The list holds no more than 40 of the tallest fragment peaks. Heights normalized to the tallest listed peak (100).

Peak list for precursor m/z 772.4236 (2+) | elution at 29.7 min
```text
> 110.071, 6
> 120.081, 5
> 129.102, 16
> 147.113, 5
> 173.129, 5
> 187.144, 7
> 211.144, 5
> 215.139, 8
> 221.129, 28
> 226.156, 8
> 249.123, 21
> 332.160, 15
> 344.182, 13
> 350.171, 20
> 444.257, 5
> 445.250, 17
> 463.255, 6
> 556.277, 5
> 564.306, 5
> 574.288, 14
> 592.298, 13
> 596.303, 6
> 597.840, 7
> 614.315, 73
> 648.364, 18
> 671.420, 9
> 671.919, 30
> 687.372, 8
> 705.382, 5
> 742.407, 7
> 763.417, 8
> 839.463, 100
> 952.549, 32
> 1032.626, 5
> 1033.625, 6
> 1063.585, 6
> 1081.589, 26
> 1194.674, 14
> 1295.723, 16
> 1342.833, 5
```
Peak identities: 147.113 -> y1+; 614.315 -> y6+; 742.407 -> y7+; 839.463 -> y8+; 952.549 -> y9+; 1081.589 -> y10+; 1194.674 -> y11+; 597.840 -> y11++; 1295.723 -> y12+; 648.364 -> y12++; 249.123 -> b2+; 350.171 -> b3+; 463.255 -> b4+; 592.298 -> b5+; 705.382 -> b6+; 129.102 -> y1-H2O+; 596.303 -> y6-H2O+; 1063.585 -> y10-H2O+; 332.160 -> b3-H2O+; 445.250 -> b4-H2O+; 574.288 -> b5-H2O+; 687.372 -> b6-H2O+; 221.129 -> a2+; 564.306 -> a5+; 763.417 -> prec-H2O++; 187.144 -> TL-CO internal; 211.144 -> LP internal; 215.139 -> TL internal; 226.156 -> PK internal; 344.182 -> TLE internal; 120.081 -> immonium F
Leading candidate: TFTLELPKPPSGEK
Assignment confidence: near certain
PTMs: none | Formula: C71H114N16O22 | Calculated monoisotopic mass: 1542.8294 Da | Precursor mass error: +2.1 ppm | Matched intensity: 88% | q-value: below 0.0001 | From protein: Uncharacterized protein (Amuc_0174, B2ULX4) | Protein's organism: Akkermansia muciniphila

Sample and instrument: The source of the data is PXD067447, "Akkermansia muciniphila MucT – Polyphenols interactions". This sample is of Akkermansia muciniphila ATCC BAA-835 origin. Sample details: strain: MucT (ATCC BAA-835); material: cells; medium: basal medium; treatment: vehicle control; time: 12 h. Proteolytic enzyme: trypsin. Recorded with HCD fragmentation (instrument: Orbitrap Exploris 480).